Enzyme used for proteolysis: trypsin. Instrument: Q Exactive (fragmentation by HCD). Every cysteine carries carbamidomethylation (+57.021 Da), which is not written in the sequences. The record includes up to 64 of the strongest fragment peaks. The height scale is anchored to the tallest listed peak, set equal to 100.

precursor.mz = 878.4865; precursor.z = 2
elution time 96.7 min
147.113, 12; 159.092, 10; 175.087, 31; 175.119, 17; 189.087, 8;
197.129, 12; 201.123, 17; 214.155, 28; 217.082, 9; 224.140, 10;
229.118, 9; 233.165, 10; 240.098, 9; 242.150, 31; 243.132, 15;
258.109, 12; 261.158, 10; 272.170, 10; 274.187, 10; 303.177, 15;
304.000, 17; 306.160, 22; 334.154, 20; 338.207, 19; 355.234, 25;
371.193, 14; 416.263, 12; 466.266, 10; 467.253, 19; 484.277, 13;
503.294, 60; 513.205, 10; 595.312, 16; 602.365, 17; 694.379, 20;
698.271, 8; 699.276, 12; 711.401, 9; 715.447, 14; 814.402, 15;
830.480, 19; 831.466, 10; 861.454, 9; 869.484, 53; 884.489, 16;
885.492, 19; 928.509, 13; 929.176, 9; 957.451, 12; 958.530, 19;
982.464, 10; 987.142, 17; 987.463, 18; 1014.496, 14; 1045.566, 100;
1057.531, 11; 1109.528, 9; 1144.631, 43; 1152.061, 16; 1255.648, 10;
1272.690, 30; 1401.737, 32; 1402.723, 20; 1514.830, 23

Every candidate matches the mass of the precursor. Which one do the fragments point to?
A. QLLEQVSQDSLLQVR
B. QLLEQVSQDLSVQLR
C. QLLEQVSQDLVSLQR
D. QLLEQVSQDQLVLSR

Choice C (QLLEQVSQDLVSLQR).

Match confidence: 0.99
Peak annotations: 175.119 (y1) | 303.177 (y2) | 416.263 (y3) | 503.294 (y4) | 602.365 (y5) | 715.447 (y6) | 830.480 (y7) | 958.530 (y8) | 1045.566 (y9) | 1144.631 (y10) | 1272.690 (y11) | 1401.737 (y12) | 1514.830 (y13) | 242.150 (b2) | 355.234 (b3) | 484.277 (b4) | 711.401 (b6) | 224.140 (b2-H2O) | 338.207 (b3-NH3) | 466.266 (b4-H2O) | 467.253 (b4-NH3) | 595.312 (b5-NH3) | 694.379 (b6-NH3) | 214.155 (a2) | 869.484 (parent-H2O^2) | 201.123 (int. SL) | 229.118 (int. DL) | 240.098 (int. EQ-H2O) | 243.132 (int. LE) | 258.109 (int. EQ) | 371.193 (int. LEQ)